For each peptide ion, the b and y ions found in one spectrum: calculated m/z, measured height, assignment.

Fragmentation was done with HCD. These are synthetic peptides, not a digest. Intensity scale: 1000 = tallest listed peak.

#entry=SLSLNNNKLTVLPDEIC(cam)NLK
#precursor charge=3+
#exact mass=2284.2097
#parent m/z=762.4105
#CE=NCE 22
Mass & int & annotation \\
147.113 & 30 & y1 \\
201.123 & 70 & b2 \\
401.239 & 20 & b4 \\
494.742 & 490 & y8^2+ \\
534.270 & 40 & y4 \\
543.301 & 70 & b10^2+ \\
551.284 & 160 & y9^2+ \\
592.835 & 200 & b11^2+ \\
649.377 & 120 & b12^2+ \\
651.342 & 20 & y11^2+ \\
743.368 & 50 & b7 \\
776.397 & 40 & y6 \\
871.463 & 50 & b8 \\
891.424 & 30 & y7 \\
942.996 & 50 & y16^2+ \\
984.547 & 60 & b9 \\
988.477 & 1000 & y8 \\
1043.054 & 90 & y18^2+ \\
1085.595 & 40 & b10 \\
1101.561 & 110 & y9 \\
1184.663 & 140 & b11 \\
1297.747 & 130 & b12 \\

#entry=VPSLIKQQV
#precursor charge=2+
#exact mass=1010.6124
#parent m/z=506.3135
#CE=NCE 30
Mass & int & annotation \\
118.086 & 40 & y1 \\
197.128 & 160 & b2 \\
246.145 & 50 & y2 \\
284.160 & 80 & b3 \\
374.203 & 30 & y3 \\
397.245 & 40 & b4 \\
447.774 & 40 & b8^2+ \\
456.779 & 1000 & y8^2+ \\
502.298 & 120 & y4 \\
615.382 & 140 & y5 \\
728.466 & 100 & y6 \\
815.499 & 230 & y7 \\
912.551 & 50 & y8 \\

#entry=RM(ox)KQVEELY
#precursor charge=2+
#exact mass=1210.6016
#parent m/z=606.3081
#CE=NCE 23
Mass & int & annotation \\
182.081 & 50 & y1 \\
295.165 & 100 & y2 \\
304.144 & 20 & b2 \\
394.708 & 40 & b6^2+ \\
424.208 & 20 & y3 \\
432.239 & 20 & b3 \\
459.229 & 200 & b7^2+ \\
515.771 & 1000 & b8^2+ \\
553.250 & 20 & y4 \\
560.297 & 40 & b4 \\
659.366 & 70 & b5 \\
788.408 & 80 & b6 \\
917.451 & 110 & b7 \\
1030.535 & 20 & b8 \\

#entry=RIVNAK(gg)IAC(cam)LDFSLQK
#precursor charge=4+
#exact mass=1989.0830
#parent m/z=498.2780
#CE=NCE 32
Mass & int & annotation \\
147.113 & 470 & y1 \\
270.192 & 240 & b2 \\
275.171 & 280 & y2 \\
311.682 & 130 & y5^2+ \\
369.261 & 380 & b3 \\
388.255 & 280 & y3 \\
398.743 & 220 & b6^2+ \\
475.287 & 760 & y4 \\
483.304 & 500 & b4 \\
490.804 & 200 & b8^2+ \\
554.341 & 520 & b5 \\
570.819 & 220 & b9^2+ \\
622.356 & 1000 & y5 \\
718.882 & 70 & y11^2+ \\
737.383 & 760 & y6 \\
796.479 & 260 & b6 \\
850.467 & 230 & y7 \\
909.563 & 150 & b7 \\
980.600 & 120 & b8 \\
1081.535 & 130 & y9 \\

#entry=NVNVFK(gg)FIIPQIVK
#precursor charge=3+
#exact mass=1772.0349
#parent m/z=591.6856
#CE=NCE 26
Mass & int & annotation \\
147.113 & 40 & y1 \\
214.119 & 220 & b2 \\
246.181 & 20 & y2 \\
292.692 & 100 & y5^2+ \\
328.162 & 90 & b3 \\
349.234 & 40 & y6^2+ \\
359.265 & 20 & y3 \\
408.722 & 20 & b6^2+ \\
427.230 & 120 & b4 \\
479.310 & 10 & y8^2+ \\
482.256 & 30 & b7^2+ \\
538.798 & 70 & b8^2+ \\
574.298 & 80 & b5 \\
584.377 & 1000 & y5 \\
600.379 & 100 & y9^2+ \\
673.913 & 170 & y10^2+ \\
697.461 & 460 & y6 \\
723.448 & 60 & y11^2+ \\
780.469 & 340 & y12^2+ \\
810.545 & 210 & y7 \\
816.436 & 50 & b6 \\
830.003 & 20 & y13^2+ \\
957.613 & 210 & y8 \\
963.505 & 120 & b7 \\
1076.589 & 150 & b8 \\
1189.673 & 20 & b9 \\
1199.751 & 30 & y9 \\
1346.819 & 10 & y10 \\

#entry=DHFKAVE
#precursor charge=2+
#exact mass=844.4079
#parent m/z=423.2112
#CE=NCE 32
Mass & int & annotation \\
148.060 & 640 & y1 \\
247.129 & 120 & y2 \\
253.093 & 1000 & b2 \\
300.150 & 110 & b5^2+ \\
318.166 & 120 & y3 \\
349.685 & 70 & b6^2+ \\
365.698 & 150 & y6^2+ \\
400.162 & 320 & b3 \\
446.261 & 140 & y4 \\
528.257 & 130 & b4 \\
593.329 & 140 & y5 \\
599.294 & 250 & b5 \\
698.362 & 50 & b6 \\

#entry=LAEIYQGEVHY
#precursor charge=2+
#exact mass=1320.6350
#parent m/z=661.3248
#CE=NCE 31
Mass & int & annotation \\
182.081 & 20 & y1 \\
185.128 & 810 & b2 \\
314.171 & 1000 & b3 \\
319.140 & 590 & y2 \\
366.669 & 20 & y6^2+ \\
418.208 & 170 & y3 \\
427.255 & 90 & b4 \\
448.201 & 60 & y7^2+ \\
504.743 & 10 & y8^2+ \\
547.251 & 40 & y4 \\
590.318 & 20 & b5 \\
604.273 & 390 & y5 \\
732.331 & 160 & y6 \\
895.394 & 570 & y7 \\
1008.479 & 180 & y8 \\
1137.521 & 130 & y9 \\
1208.558 & 70 & y10 \\

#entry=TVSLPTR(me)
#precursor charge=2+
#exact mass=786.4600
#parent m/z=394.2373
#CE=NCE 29
Mass & int & annotation \\
189.135 & 70 & y1 \\
201.123 & 150 & b2 \\
288.155 & 40 & b3 \\
387.235 & 230 & y3 \\
500.319 & 50 & y4 \\
587.351 & 1000 & y5 \\
686.420 & 20 & y6 \\

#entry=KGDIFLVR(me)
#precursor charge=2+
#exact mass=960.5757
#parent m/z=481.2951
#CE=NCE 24
Mass & int & annotation \\
186.124 & 70 & b2 \\
189.135 & 160 & y1 \\
288.203 & 50 & y2 \\
301.151 & 170 & b3 \\
401.287 & 110 & y3 \\
414.235 & 100 & b4 \\
548.355 & 390 & y4 \\
561.303 & 30 & b5 \\
661.440 & 260 & y5 \\
674.387 & 30 & b6 \\
773.456 & 90 & b7 \\
776.466 & 210 & y6 \\
833.488 & 1000 & y7 \\

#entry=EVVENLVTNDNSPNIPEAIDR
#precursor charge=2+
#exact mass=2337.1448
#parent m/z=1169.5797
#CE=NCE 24
Mass & int & annotation \\
229.118 & 30 & b2 \\
290.146 & 100 & y2 \\
328.187 & 20 & b3 \\
403.230 & 40 & y3 \\
457.229 & 20 & b4 \\
474.267 & 60 & y4 \\
571.272 & 40 & b5 \\
603.310 & 20 & y5 \\
684.356 & 160 & b6 \\
700.362 & 1000 & y6 \\
783.425 & 80 & b7 \\
813.446 & 30 & y7 \\
884.472 & 30 & b8 \\
998.515 & 10 & b9 \\
1005.990 & 10 & y18^2+ \\
1024.542 & 220 & y9 \\
1055.524 & 10 & y19^2+ \\
1111.574 & 60 & y10 \\
1113.542 & 20 & b10 \\
1225.617 & 40 & y11 \\
1227.585 & 20 & b11 \\
1314.617 & 60 & b12 \\
1340.644 & 40 & y12 \\
1454.687 & 60 & y13 \\
1555.735 & 170 & y14 \\
1638.797 & 90 & b15 \\
1654.803 & 60 & y15 \\
1767.887 & 10 & y16 \\

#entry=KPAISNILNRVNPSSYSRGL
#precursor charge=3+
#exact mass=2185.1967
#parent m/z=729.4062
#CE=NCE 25
Mass & int & annotation \\
731.892 & 200 & y13^2+ \\
888.971 & 600 & y16^2+ \\
945.513 & 200 & y17^2+ \\
981.032 & 600 & y18^2+ \\
1029.558 & 1000 & y19^2+ \\